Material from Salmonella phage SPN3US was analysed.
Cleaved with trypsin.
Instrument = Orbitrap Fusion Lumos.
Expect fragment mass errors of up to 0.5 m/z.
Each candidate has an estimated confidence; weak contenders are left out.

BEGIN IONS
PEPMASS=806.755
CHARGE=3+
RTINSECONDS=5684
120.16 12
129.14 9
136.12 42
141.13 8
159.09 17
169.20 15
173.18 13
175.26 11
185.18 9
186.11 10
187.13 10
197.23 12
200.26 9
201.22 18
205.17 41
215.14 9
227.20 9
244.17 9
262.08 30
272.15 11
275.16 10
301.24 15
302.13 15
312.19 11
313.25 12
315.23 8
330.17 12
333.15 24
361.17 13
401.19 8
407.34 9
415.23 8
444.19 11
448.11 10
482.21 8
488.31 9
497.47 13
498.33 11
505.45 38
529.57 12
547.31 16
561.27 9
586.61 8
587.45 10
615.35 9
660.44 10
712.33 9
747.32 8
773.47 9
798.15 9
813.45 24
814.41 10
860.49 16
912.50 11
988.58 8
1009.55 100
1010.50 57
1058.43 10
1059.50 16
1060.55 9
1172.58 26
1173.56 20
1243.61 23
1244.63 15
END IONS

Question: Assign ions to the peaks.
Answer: 488.31 -> y4, 313.25 -> y5 2+ +H, 712.33 -> y6 +S, 813.45 -> y7 +T, 407.34 -> y7 2+, 912.50 -> y8 +V, 1009.55 -> y9 +P, 505.45 -> y9 2+, 1172.58 -> y10 +Y, 1243.61 -> y11 +A, 482.21 -> y13 3+ +TV, 205.17 -> b2 +M(+15.99)G, 262.08 -> b3 +G, 361.17 -> b4 +V, 448.11 -> b5 +S, 561.27 -> b6 +L, 747.32 -> b7 +W, 187.13 -> b2-H2O, 333.15 -> a4, 136.12 -> Imm-Y, 159.09 -> Imm-W, 814.41 -> y7 iso1, 1010.50 -> y9 iso1, 1173.56 -> y10 iso1, 1244.63 -> y11 iso1

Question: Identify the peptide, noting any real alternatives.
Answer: M(+15.99)GGVSLWDLTVAYPVTSHLTVR - very high

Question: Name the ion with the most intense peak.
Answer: m/z 1009.55 is assigned as y9, that is, the last 9 residues (PVTSHLTVR), charge 1+.

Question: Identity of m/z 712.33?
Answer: The m/z 712.33 peak is y6, meaning the last 6 residues (SHLTVR), charge 1+.